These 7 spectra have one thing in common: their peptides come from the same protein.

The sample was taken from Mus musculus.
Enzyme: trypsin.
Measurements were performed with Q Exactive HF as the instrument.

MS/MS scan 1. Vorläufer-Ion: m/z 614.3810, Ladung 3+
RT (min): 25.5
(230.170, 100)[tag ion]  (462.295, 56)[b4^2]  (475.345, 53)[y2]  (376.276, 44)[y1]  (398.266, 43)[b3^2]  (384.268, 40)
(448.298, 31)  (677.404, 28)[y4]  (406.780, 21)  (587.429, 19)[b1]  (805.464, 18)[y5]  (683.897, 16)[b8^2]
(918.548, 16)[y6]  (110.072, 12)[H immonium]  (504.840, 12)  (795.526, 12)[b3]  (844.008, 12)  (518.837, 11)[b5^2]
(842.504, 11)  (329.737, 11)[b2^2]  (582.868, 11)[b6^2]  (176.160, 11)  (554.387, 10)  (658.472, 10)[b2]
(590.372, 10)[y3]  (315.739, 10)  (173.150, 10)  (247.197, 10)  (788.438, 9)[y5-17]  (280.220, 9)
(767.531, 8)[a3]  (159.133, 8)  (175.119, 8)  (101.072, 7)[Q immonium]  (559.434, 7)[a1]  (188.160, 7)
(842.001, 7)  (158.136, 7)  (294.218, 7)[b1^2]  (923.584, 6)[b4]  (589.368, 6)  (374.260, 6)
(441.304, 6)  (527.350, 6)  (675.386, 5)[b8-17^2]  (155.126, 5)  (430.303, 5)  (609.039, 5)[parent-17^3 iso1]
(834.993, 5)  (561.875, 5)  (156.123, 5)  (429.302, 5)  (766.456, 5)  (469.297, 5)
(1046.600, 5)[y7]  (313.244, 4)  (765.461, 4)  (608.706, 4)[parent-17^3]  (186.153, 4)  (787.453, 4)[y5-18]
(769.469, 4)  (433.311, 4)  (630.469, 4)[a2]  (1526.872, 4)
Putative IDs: {"(tmt)-K(tmt)AHQLQSDVK(tmt)": "99%"}

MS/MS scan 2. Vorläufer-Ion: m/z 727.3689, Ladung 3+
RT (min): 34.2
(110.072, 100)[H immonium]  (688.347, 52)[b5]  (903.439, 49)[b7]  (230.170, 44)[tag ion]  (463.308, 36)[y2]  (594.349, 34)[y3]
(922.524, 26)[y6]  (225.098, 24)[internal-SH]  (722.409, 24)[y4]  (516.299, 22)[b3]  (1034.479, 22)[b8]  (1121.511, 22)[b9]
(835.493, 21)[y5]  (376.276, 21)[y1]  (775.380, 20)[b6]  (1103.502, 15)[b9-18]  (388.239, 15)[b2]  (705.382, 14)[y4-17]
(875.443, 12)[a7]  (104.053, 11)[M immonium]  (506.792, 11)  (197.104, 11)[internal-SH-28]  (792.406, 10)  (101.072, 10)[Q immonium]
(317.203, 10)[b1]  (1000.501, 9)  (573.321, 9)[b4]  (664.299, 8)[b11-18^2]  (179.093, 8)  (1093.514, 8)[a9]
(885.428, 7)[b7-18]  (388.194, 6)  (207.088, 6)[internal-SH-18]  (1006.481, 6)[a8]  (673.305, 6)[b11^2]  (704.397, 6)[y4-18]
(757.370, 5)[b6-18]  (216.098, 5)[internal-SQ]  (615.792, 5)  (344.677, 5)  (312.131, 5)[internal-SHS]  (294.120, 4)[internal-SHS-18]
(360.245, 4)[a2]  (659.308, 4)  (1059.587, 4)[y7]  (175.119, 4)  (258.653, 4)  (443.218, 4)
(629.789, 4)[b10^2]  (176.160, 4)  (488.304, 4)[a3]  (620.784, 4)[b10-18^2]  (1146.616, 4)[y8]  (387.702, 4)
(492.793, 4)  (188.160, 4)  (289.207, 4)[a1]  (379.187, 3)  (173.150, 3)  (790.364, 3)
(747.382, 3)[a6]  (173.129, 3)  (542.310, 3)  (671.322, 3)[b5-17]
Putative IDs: {"(tmt)-SAQGDSQMSHSLQMSK(tmt)": "99%"}

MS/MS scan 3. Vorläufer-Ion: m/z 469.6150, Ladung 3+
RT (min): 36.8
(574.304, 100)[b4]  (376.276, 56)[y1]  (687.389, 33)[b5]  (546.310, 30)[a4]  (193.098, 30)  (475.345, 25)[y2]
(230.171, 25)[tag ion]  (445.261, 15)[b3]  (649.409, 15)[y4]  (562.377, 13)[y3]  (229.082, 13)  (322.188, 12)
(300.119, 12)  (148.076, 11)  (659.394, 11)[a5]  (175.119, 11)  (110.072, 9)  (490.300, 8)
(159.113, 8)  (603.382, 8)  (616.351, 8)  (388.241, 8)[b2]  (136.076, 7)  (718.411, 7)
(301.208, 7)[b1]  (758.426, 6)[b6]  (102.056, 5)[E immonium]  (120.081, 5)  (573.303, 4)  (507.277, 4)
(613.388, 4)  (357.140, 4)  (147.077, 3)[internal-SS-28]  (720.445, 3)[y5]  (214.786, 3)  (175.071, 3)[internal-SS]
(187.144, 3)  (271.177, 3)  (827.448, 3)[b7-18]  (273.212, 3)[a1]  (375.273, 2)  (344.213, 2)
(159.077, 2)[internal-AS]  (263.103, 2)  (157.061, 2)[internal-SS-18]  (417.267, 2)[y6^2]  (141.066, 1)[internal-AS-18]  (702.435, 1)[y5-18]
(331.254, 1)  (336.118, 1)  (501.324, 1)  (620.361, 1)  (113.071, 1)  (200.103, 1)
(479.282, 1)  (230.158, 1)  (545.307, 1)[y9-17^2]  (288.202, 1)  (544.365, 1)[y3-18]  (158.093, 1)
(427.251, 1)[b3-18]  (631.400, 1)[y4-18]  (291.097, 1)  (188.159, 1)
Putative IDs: {"(tmt)-ASGELASSVK(tmt)": "99%"}

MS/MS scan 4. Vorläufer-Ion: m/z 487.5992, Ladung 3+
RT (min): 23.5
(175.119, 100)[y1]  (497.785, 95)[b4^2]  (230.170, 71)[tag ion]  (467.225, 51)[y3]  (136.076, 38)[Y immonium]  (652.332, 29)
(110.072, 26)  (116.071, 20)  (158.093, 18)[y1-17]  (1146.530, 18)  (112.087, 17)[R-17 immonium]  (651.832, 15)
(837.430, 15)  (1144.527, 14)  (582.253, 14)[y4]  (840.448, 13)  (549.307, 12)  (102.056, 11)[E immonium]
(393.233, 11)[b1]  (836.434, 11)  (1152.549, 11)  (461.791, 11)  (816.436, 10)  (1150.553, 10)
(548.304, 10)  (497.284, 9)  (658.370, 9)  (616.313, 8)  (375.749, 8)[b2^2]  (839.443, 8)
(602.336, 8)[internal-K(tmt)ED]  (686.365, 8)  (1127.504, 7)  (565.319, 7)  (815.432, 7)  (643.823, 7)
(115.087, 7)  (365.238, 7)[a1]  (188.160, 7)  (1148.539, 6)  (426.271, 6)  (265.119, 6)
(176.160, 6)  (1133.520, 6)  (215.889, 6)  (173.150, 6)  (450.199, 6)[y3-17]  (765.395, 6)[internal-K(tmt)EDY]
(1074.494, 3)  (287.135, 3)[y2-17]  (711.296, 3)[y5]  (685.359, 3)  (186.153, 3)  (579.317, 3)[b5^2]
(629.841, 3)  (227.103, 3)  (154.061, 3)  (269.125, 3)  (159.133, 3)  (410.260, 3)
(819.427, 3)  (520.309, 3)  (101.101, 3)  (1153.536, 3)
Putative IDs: {"(tmt)-YK(tmt)EDYER": "99%"}

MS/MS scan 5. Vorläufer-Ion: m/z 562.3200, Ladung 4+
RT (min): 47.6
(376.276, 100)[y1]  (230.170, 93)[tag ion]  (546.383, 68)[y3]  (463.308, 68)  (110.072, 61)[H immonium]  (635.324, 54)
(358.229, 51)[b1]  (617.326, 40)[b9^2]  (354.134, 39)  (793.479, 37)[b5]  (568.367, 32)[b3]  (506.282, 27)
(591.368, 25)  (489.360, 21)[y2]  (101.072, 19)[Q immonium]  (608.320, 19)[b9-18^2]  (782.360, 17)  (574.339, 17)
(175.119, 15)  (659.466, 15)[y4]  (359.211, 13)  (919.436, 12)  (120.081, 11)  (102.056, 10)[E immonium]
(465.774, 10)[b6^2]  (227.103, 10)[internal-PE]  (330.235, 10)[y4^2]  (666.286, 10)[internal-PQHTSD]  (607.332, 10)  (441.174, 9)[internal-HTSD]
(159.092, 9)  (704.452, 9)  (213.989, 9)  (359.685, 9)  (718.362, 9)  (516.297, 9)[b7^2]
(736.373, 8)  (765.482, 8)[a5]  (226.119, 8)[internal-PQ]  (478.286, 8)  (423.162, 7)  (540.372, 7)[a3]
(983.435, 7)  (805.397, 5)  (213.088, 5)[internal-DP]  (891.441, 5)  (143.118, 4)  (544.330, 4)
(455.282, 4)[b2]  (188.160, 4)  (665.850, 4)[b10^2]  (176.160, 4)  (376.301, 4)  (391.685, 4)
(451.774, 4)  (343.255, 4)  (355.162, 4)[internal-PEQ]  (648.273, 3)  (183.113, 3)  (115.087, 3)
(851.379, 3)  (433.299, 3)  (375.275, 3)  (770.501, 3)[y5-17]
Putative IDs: {"(tmt)-QPLPQHTSDPEQLGLK(tmt)": "99%"}
Likely interfering peptide: (tmt)-EFEM(ox)SNLQSK(tmt), charge 3, m/z 562.97; its peaks: y2 = 463.308; b2 = 506.282; y3 = 591.368; b3 = 635.324; y4 = 704.452; b4 = 782.360; b6 = 983.435

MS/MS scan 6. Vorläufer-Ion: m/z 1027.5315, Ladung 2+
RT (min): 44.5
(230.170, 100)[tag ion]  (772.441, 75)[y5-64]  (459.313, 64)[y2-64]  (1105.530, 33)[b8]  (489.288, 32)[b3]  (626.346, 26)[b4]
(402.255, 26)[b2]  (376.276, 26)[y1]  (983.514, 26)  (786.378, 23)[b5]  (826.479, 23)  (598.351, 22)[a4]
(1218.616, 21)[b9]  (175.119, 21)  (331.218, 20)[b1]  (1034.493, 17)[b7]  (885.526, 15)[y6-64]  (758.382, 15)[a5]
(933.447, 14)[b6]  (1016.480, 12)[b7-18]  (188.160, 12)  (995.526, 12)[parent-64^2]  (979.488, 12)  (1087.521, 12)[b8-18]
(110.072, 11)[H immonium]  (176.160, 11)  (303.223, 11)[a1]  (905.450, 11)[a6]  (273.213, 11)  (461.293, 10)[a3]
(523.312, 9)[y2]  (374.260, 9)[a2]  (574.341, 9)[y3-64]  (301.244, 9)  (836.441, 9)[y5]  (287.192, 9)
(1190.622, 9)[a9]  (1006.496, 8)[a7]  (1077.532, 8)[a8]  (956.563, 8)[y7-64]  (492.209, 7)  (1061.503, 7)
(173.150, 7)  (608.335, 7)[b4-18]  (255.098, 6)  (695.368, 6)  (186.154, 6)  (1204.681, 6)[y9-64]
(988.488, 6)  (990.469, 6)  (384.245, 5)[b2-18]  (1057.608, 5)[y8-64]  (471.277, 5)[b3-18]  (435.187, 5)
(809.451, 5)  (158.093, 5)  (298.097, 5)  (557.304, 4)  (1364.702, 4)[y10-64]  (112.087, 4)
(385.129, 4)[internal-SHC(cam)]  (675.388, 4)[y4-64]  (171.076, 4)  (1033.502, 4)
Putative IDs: {"(tmt)-TASHC(cam)FTALPTDM(ox)K(tmt)": "99%"}

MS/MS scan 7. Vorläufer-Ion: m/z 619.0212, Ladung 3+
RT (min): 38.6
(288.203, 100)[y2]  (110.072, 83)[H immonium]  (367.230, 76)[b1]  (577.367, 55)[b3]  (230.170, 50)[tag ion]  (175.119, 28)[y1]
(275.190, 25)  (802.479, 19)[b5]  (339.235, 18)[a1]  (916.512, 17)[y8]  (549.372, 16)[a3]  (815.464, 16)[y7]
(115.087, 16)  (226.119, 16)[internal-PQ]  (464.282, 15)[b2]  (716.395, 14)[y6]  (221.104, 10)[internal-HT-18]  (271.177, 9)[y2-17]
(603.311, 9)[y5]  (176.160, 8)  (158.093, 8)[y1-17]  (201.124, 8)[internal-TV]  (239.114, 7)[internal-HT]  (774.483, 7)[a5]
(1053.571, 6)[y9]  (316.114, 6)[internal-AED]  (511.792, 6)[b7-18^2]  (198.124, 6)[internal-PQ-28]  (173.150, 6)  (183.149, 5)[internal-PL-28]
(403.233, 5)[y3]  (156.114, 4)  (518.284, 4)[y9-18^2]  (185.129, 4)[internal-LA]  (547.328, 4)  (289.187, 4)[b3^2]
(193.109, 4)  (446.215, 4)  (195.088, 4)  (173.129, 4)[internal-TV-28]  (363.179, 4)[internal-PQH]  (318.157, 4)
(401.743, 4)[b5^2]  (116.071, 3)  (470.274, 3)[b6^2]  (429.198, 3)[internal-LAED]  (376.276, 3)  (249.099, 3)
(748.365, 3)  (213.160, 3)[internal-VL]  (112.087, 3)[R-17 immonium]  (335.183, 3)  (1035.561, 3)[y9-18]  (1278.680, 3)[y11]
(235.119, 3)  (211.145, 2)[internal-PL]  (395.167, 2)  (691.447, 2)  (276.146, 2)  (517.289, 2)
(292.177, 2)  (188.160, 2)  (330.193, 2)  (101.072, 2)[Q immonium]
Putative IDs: {"(tmt)-HPLPQHTVLAEDLR": "99%"}

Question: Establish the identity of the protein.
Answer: Nebulin-related-anchoring protein (Nrap, Q80XB4).